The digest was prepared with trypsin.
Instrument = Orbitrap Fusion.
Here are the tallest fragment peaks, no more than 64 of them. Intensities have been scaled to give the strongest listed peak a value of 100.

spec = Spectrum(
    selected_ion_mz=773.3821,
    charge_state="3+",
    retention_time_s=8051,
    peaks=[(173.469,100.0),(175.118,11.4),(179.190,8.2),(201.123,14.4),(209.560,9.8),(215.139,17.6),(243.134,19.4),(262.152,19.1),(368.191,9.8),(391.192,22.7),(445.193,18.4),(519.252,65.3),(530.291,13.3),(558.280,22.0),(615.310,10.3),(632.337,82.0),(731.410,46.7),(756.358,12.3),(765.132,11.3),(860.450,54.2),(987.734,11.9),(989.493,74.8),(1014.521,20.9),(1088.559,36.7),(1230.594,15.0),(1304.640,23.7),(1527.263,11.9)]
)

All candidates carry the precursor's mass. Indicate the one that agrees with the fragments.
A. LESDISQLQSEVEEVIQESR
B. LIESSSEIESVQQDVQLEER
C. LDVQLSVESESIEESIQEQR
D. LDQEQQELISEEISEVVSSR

The answer is LESDISQLQSEVEEVIQESR, option A. Count of matched b and y ions: 15 for A, 2 for B, 1 for C and 2 for D.

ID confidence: 0.99
Marked peaks:
632.337 → y5
989.493 → y8
519.252 → y4
860.450 → y7
731.410 → y6
1088.559 → y9
1304.640 → y11
391.192 → y3
558.280 → b5
1014.521 → b9
243.134 → b2
262.152 → y2
445.193 → b4
215.139 → a2
1230.594 → b11
201.123 → internal IS
175.118 → y1
615.310 → y5-NH3